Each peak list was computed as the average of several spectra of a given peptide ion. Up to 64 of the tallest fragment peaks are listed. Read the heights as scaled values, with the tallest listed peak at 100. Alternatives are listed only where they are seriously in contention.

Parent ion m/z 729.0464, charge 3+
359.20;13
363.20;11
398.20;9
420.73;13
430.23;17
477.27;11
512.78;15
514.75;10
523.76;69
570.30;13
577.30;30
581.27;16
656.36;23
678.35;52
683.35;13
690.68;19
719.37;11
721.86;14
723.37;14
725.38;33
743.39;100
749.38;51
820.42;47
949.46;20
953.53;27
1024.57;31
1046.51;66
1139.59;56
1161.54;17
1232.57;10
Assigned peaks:
mz,ion
359.20,y3 +SPR
430.23,y4 +A
577.30,y5 +F
678.35,y6 +T
749.38,y7 +A
820.42,y8 +A
949.46,y9 +E
1046.51,y10 +P
523.76,y10^2
1161.54,y11 +D
581.27,y11^2
1232.57,y12 +A
721.86,y14^2 +PL
656.36,b6
743.39,b7 +S
420.73,b8^2 +P
953.53,b9 +L
477.27,b9^2
1024.57,b10 +A
512.78,b10^2
1139.59,b11 +D
570.30,b11^2
683.35,b13^2 +PE
514.75,y10-H2O^2
725.38,b7-H2O
363.20,b7-H2O^2
723.37,precursor-NH3^3
ID: RLDLSASPLADPEAATFASPR - very high, 99%
Modified residues: none
Elemental formula: C95H153N27O32
Share of listed intensity explained: 95%

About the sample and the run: Sample: Zea mays. Peptide fragmentation: CID.